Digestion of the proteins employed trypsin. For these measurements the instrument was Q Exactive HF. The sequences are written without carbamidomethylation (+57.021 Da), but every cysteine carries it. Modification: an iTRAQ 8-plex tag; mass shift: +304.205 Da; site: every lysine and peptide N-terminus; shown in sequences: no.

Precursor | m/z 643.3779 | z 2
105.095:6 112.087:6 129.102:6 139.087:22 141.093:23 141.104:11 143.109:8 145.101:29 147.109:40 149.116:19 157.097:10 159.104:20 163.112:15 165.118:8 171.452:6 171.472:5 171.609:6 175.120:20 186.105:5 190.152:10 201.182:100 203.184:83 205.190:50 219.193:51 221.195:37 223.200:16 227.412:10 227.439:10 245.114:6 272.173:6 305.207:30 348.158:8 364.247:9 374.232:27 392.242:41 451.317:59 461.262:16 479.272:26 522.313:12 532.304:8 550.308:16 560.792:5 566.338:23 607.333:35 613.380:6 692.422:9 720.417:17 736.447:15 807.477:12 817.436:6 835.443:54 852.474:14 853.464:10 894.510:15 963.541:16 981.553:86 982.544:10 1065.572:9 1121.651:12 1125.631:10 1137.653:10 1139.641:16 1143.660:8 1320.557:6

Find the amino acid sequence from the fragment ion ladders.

The precursor's neutral mass is 1284.741 Da, given m/z 643.3779 and charge 2+.

In the y series, reading runs from the C-terminus and begins at water plus a proton (19.018):
y1 451.317: +432.299 = K(+304.21)
y2 566.338: +115.021 = D
y4 736.447: +170.109 = a mass that would fit A + V, or G + L/I
y5 807.477: +71.030 = A
y6 894.510: +87.033 = S
Between the last y ion and the whole peptide (MH+): 391.24 = S with the terminal +304.21

b ions, from the N-terminus, starting at a proton (1.007):
b1 392.242: +391.235 = S with the terminal +304.21
b2 479.272: +87.030 = S
b3 550.308: +71.036 = A
b4 607.333: +57.025 = G
b5 720.417: +113.084 = L/I
b6 835.443: +115.026 = D
Last b -> MH+ - H2O (whole peptide): 432.29 = K(+304.21)

The matching sequence is SSAGLDK, which has a calculated mass of 1284.750 Da. The steps do not tell L from I, so the letters chosen there are not shown by the ladders.

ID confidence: confident, 99%
Explained peaks:
- y1, 451.317
- b6, 835.443
- b1, 392.242
- b4, 607.333
- b2, 479.272
- y2, 566.338
- b5, 720.417
- b3, 550.308
- b2-H2O, 461.262
- y6, 894.510
- y4, 736.447
- a3, 522.313
- y5, 807.477
- a5, 692.422
- a1, 364.247
- b3-H2O, 532.304
- b6-H2O, 817.436